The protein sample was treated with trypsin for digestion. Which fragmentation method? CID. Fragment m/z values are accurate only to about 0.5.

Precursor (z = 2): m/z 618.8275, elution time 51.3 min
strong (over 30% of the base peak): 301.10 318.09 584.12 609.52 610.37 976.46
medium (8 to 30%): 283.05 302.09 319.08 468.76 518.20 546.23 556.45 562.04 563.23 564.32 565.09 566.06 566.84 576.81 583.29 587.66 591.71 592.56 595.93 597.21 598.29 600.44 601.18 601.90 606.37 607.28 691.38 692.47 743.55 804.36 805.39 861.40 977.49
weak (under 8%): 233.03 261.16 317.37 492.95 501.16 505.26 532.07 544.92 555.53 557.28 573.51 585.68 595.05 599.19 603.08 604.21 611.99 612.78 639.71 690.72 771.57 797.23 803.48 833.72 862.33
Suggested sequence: IFDGIQESISK
Assignment confidence: firm, 99%
PTMs: none; Molecular formula: C55H89N13O19; Monoisotopic mass: 1235.6398 Da; Precursor mass error: +0.5 ppm; Share of listed intensity explained: 23%; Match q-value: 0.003; Measured neutral mass: 1235.640 Da
Assignments:
- 233.03: a2
- 261.16: b2
- 546.23: b5
- 563.23: y5
- 609.52: prec-18^2
- 691.38: y6
- 692.47: y6 iso1
- 803.48: b7
- 804.36: y7
- 861.40: y8
- 862.33: y8 iso1
- 976.46: y9
- 977.49: y9 iso1